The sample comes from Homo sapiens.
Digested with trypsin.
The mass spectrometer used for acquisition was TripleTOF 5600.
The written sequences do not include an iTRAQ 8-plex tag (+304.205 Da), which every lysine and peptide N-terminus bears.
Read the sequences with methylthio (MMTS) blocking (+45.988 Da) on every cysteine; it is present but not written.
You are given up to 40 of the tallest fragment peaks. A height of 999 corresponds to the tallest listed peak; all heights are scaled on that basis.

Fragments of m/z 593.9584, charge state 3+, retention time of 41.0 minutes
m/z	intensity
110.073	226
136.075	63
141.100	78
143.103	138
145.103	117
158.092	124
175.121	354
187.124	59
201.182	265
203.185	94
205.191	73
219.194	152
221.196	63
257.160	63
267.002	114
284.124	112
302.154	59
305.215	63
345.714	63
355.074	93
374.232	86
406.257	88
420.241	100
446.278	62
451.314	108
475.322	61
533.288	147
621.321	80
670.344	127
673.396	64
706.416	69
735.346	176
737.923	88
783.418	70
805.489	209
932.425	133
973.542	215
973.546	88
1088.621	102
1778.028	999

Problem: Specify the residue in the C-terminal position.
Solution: R = arginine.

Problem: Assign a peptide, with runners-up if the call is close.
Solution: DSNNLCLHFNPR
Certainty: very high, 99%

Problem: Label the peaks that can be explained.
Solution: 175.121 y1, 533.288 y4, 670.344 y5, 783.418 y6, 932.425 y7, 420.241 b1, 621.321 b3, 735.346 b4, 158.092 y1-17, 110.073 immonium H, 305.215 intact tag

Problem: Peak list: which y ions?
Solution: y1, y4, y5, y6 and y7.